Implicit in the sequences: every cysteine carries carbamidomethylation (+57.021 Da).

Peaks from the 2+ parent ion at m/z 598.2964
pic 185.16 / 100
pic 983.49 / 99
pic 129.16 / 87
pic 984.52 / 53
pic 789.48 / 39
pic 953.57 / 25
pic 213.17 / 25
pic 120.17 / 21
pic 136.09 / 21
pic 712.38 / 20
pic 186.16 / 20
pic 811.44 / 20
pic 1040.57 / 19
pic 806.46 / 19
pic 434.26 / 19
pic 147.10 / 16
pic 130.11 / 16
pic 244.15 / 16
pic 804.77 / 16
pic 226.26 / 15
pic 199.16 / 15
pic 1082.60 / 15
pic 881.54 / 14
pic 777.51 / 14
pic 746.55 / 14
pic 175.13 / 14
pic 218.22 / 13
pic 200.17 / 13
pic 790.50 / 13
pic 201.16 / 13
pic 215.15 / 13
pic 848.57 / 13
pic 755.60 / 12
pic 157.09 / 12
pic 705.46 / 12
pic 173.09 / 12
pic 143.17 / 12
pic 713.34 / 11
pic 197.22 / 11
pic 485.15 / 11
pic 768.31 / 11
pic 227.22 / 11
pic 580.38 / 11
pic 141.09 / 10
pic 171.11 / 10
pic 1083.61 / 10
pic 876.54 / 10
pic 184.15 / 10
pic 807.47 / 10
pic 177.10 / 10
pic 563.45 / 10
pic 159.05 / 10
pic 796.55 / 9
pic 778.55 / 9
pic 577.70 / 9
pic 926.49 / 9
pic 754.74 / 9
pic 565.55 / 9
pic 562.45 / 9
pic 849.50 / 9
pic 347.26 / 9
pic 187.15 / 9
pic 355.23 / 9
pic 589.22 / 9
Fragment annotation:
147.10  y1
218.22  y2
347.26  y3
434.26  y4
712.38  y6
811.44  y7
926.49  y8
983.49  y9
1082.60  y10
213.17  b2
129.16  y1-H2O
185.16  a2
589.22  p-H2O²⁺
136.09  Y immonium
713.34  y6 iso1
984.52  y9 iso1
1083.61  y10 iso1
Assignment: LVGDVDYSEAK
Reliability: 99%
Formula: C52H82N12O20
Calculated mass: 1194.5768 Da
Precursor mass error: +1.2 ppm
Protein match: C-1-tetrahydrofolate synthase, cytoplasmic (A0A913XLH5)
Species: Exaiptasia diaphana

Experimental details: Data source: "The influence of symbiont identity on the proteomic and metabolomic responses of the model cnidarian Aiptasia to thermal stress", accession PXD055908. Sample species: Exaiptasia diaphana. The sample: material: host tissue fraction (symbionts removed). Proteins were digested with trypsin. The measurements used Orbitrap Fusion Lumos as the mass spectrometer and HCD for fragmentation. Fragment masses are of low resolution, good to about 0.5 m/z.